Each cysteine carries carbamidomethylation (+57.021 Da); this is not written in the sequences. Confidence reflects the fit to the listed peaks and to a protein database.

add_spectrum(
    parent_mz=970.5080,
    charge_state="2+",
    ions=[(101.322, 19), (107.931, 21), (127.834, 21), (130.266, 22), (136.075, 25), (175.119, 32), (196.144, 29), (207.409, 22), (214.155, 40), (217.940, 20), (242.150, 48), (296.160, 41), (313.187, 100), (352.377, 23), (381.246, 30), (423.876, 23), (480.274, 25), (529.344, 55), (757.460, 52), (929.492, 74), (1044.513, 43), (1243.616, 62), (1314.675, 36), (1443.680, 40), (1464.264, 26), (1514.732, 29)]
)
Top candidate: QLALAEAAQDGDIDLLQR
How sure: firm
Other contenders: nothing close
Molecular formula: C82H138N24O30
Calculated monoisotopic mass: 1939.0011 Da
Error: +0.2 ppm
Share of listed intensity explained: 71%
Bonds covered: 11 of 17
Precursor neutral mass: 1939.001 Da
Order not shown by the fragments: Q1-L2, A8-Q9, G11-D12, I13-D14, L15-Q17
Explained peaks: y1 at 175.119, y4 at 529.344, y6 at 757.460, y8 at 929.492, y9 at 1044.513, y11 at 1243.616, y12 at 1314.675, y13 at 1443.680, y14 at 1514.732, b2 at 242.150, b3 at 313.187, b3-NH3 at 296.160, b5-NH3 at 480.274, a2 at 214.155

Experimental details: Proteins were digested with trypsin. Instrument used: Orbitrap Fusion. Where isotope peaks gave a fragment's charge, it was converted to its singly charged m/z.